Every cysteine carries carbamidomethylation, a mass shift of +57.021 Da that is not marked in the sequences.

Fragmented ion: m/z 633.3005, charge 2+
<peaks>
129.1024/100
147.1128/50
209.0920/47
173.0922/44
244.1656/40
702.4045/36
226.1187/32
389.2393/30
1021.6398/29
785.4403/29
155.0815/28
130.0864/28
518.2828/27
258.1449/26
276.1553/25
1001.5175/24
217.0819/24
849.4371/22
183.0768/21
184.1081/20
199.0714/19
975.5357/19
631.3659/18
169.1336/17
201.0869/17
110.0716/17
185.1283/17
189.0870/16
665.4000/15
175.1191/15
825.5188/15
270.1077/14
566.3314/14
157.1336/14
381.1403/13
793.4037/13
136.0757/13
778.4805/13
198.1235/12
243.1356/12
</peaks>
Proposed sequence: EASEM(+15.99)ALELEK
Reliability: 0.99
Theoretical neutral mass: 1264.5857 Da
Precursor mass error: +0.6 ppm
Matched intensity: 52%
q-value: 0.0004
Measured neutral mass: 1264.586 Da
Interpreted peaks: [(129.10, "y1-H2O"), (147.11, "y1"), (173.09, "a2"), (702.40, "y6"), (389.24, "y3"), (785.44, "y7-CH4SO"), (130.09, "y1-NH3"), (518.28, "y4"), (258.14, "y2-H2O"), (276.16, "y2"), (1001.52, "y9-CH4SO"), (849.44, "y7"), (183.08, "b2-H2O"), (631.37, "y5"), (201.09, "b2"), (270.11, "b3-H2O")]

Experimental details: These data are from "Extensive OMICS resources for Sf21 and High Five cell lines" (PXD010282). Species listed for the study: Spodoptera frugiperda and Trichoplusia ni. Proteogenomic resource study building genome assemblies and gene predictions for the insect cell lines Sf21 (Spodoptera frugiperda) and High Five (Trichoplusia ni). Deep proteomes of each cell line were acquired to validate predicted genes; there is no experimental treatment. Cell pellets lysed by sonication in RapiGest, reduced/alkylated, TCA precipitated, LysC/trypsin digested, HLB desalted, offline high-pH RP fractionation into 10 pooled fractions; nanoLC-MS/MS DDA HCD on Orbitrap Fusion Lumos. The sample: strain: Sf21; material: cells; extract: tryptic peptides, high pH reversed-phase prefractionated; method: MaxQuant Andromeda peak list, HCD FTMS. Peptides were generated by digestion with trypsin. Where isotope peaks gave a fragment's charge, it was converted to its singly charged m/z.